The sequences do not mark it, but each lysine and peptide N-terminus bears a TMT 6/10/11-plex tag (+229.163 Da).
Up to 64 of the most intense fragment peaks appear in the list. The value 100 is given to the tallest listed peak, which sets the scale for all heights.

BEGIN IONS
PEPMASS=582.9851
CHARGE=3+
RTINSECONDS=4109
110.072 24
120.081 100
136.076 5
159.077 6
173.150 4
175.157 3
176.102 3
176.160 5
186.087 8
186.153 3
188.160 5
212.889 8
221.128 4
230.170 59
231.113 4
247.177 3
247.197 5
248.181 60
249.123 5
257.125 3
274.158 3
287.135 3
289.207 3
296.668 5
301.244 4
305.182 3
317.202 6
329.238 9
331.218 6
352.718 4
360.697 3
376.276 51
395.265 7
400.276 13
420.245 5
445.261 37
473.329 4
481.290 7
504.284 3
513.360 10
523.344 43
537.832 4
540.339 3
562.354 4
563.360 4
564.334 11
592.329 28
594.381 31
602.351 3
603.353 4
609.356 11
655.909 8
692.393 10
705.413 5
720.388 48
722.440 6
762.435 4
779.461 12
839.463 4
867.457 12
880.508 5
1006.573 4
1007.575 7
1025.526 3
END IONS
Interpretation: TNFQFTGQAFK (high)
Modifications: only the fixed ones | Molecular formula: C76[13C]8H125N17[15N]2O21 | Calculated mass: 1745.9507 Da | Matched intensity: 65% | Source protein: Titin (TTN, A0A5F5PKC5) | Taxon: Equus caballus | Precursor neutral mass: 1745.933 Da
Fragment assignments: 120.081 immonium F, 159.077 internal-TG, 186.087 internal-GQ, 221.128 internal-FT-CO, 230.170 cleaved tag, 231.113 internal-FT-H2O, 249.123 internal-FT, 257.125 internal-GQA, 287.135 internal-TGQ, 331.218 b1, 376.276 y1, 445.261 b2, 523.344 y2, 564.334 a3, 592.329 b3, 594.381 y3, 692.393 a4, 705.413 y4-NH3, 720.388 b4, 722.440 y4, 762.435 y5-NH3, 779.461 y5, 839.463 a5, 867.457 b5, 880.508 y6, 1025.526 b7

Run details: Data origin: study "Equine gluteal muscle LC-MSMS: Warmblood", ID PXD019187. Organism of origin: Equus caballus. Snap-frozen gluteal muscle in RIPA buffer; FASP trypsin digest; C18 desalting; TMT10 labelling, pooled; OFFGEL fractionation into 12 fractions; EASY-nLC 1200 C18 nano-LC; Q Exactive HF-X, top 20 HCD. Experimental condition: strain: Warmblood; material: gluteus medius muscle; mixed groups: myofibrillar myopathy and control horses in one TMT10 set; extract: RIPA buffer protein extract, tryptic peptides. Proteolysis: trypsin.